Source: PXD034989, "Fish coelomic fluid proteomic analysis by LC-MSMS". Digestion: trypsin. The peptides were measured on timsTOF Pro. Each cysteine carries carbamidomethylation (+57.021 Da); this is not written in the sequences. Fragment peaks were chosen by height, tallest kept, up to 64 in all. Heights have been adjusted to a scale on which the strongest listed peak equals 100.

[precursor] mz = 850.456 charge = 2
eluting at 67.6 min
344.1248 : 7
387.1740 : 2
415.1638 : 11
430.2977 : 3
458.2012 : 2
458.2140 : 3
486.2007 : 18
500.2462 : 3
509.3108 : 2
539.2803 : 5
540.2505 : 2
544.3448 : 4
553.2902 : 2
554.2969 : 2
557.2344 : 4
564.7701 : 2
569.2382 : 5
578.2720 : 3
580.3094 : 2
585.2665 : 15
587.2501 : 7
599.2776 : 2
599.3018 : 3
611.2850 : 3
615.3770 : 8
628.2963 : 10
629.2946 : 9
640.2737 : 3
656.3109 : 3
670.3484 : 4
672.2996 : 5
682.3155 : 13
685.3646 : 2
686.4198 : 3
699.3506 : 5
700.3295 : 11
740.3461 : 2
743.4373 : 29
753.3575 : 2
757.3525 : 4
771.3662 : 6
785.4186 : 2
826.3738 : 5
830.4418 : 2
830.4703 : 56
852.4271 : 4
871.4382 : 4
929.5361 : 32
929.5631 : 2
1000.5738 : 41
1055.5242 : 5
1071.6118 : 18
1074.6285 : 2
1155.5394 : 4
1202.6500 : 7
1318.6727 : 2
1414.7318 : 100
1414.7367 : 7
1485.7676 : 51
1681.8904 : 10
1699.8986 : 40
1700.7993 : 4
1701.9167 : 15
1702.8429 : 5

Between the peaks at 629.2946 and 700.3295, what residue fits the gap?
The residue mass of alanine (A) is 71.0371, which matches the gap of 71.0349.

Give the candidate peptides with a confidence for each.
ITAPDMAAVSGAANVAIK
ID confidence: confident, 99%
Competing matches: n/a

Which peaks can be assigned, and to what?
344.12 (internal-PDM) | 415.16 (internal-APDM) | 430.30 (y4) | 486.20 (internal-PDMAA) | 544.34 (y5) | 585.27 (internal-PDMAAV) | 611.29 (b6-H2O) | 615.38 (y6) | 629.29 (b6) | 682.32 (b7-H2O) | 686.42 (y7) | 699.35 (y15-NH3 2+) | 700.33 (b7) | 743.44 (y8) | 753.36 (b8-H2O) | 771.37 (b8) | 830.47 (y9) | 852.43 (b9-H2O) | 929.54 (y10) | 1000.57 (y11) | 1071.61 (y12) | 1202.65 (y13) | 1414.74 (y15) | 1485.77 (y16) | 1699.90 (prec)

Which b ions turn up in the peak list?
b6, b7 and b8.

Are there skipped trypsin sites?
Zero.

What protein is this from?
Vitellogenin (LOC113039914, A0A6P6J2U4, Carassius auratus), residues 597 to 614; number of other genes with the same peptide: 1.

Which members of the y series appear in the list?
y4, y5, y6, y7, y8, y9, y10, y11, y12, y13, y15 and y16.